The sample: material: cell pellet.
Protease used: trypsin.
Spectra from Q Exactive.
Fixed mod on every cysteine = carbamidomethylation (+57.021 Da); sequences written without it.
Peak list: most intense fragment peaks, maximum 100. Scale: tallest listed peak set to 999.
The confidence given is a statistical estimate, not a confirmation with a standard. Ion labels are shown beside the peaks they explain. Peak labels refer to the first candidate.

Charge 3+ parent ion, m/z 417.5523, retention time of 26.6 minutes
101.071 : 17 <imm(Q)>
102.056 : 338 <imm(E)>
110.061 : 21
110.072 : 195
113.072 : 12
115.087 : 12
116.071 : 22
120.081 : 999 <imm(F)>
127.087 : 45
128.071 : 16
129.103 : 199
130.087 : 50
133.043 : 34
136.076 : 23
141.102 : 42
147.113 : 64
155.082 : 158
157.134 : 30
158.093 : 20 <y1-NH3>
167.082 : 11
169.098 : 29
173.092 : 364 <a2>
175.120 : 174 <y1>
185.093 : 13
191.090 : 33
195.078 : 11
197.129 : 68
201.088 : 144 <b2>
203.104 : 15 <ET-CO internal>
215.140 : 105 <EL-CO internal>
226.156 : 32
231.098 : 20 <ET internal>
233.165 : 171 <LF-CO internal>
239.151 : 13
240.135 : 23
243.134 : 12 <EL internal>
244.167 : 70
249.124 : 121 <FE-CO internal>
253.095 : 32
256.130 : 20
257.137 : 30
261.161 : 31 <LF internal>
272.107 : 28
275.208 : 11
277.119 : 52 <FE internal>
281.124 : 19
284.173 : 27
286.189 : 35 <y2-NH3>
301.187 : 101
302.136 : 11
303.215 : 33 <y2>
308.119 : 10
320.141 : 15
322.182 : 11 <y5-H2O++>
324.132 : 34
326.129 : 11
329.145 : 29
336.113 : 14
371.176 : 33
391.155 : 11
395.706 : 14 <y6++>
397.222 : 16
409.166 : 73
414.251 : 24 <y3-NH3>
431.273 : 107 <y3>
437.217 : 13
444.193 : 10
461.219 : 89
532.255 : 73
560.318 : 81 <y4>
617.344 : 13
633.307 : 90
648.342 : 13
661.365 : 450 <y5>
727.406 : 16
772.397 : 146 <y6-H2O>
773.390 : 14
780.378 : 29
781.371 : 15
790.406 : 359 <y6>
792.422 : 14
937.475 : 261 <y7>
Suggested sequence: AELFETEQKR
Match confidence: 99%
Modified residues: none
Formula: C54H87N15O19
Error: +3.8 ppm
Bond coverage: 8 of 9
Protein match: C4-type zinc ribbon domain-containing protein (HMPREF9195_02183, A0AA87NQI1)
Protein positions: 67-76
Precursor neutral mass: 1249.635 Da
Likely co-fragmented peptide: M(+15.99)GMHFTACGPK (3+), giving y1 147.113, y2 244.167, y3 301.187, y4 461.219, y5 532.255, y6 633.307, y7 780.378